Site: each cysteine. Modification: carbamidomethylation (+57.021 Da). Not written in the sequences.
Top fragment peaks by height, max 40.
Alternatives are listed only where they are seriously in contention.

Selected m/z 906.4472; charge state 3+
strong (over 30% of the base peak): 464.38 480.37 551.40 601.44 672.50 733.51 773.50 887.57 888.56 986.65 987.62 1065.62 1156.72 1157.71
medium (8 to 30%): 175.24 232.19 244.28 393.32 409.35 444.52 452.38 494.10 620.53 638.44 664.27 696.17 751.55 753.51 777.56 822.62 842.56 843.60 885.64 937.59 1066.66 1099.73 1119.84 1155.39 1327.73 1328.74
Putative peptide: LASHAASIADQFDAM[+31.9898]GLVNTAHAFAR [high, 85%]
Modified residues: dioxidation on M15; Elemental formula: C117H181N35O38S; Calculated monoisotopic mass: 2716.3027 Da; Precursor mass error: +6.3 ppm; Matched intensity: 91%; Backbone bonds with an ion: 20 of 25; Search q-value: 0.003; Neutral mass: 2716.320 Da; Residues the ladder does not order: L1-H4, A14-M15, F24-A25
Annotation: 175.24: y1, 244.28: a3, 393.32: y3, 409.35: b4, 444.52: y8(2+), 452.38: a5, 464.38: y4, 480.37: b5, 494.10: y9(2+), 551.40: b6, 601.44: y5, 638.44: b7, 664.27: b13(2+), 672.50: y6, 696.17: y13(2+), 733.51: b8-18, 751.55: b8, 753.51: y14(2+), 773.50: y7, 822.62: b9, 887.57: y8, 888.56: y8 13C, 937.59: b10, 986.65: y9, 987.62: y9 13C, 1065.62: b11, 1066.66: b11 13C, 1099.73: y10, 1119.84: y21(2+), 1155.39: y22(2+), 1156.72: y11, 1157.71: y11 13C, 1327.73: b13, 1328.74: b13 13C

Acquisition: The origin of the sample is Trypanosoma brucei. Cleavage enzyme: trypsin. Which instrument and fragmentation? Orbitrap Fusion Lumos and HCD. Low-resolution MS/MS; allow 0.5 m/z on fragment masses.